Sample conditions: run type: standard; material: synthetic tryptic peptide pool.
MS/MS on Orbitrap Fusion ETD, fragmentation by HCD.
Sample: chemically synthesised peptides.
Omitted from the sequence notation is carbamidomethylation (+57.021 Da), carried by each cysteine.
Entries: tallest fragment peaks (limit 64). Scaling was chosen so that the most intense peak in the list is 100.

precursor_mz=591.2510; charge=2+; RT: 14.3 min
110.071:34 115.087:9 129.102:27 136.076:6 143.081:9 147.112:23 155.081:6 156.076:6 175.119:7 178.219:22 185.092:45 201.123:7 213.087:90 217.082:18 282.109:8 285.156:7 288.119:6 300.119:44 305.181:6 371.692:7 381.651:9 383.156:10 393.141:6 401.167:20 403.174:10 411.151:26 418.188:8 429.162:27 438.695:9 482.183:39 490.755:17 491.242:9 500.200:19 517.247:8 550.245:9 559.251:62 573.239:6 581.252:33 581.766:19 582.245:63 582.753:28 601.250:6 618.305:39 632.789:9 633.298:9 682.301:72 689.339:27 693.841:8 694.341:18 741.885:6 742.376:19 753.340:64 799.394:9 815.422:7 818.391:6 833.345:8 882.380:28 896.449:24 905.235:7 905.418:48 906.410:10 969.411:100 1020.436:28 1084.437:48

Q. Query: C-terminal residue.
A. R = arginine.

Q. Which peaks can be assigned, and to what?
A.
y1	175.119
a2	185.092
int TV	201.123
b2	213.087
int SE	217.082
b3-H2O	282.109
int SEA	288.119
b3	300.119
a4	401.167
b4-H2O	411.151
y3-CH4SO	418.188
b4	429.162
y3	482.183
b5	500.200
y4-CH4SO	517.247
prec-CH4SO++	559.251
y4	581.252
prec-H2O++	582.245
prec-H2O++ M+1	582.753
b6	601.250
y5-CH4SO	618.305
y5	682.301
y6-CH4SO	689.339
y6	753.340
y7-CH4SO	818.391
y7	882.380
y8-CH4SO	905.418
y8-CH4SO M+1	906.410
y8	969.411
y9-CH4SO	1020.436
y9	1084.437

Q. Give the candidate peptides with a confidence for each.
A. PDSEATVCM[Oxidation]R [99%]

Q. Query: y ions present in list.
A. y1, y3, y4, y5, y6, y7, y8 and y9.

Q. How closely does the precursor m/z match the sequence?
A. Theoretical m/z 591.2499; mass error +1.9 ppm.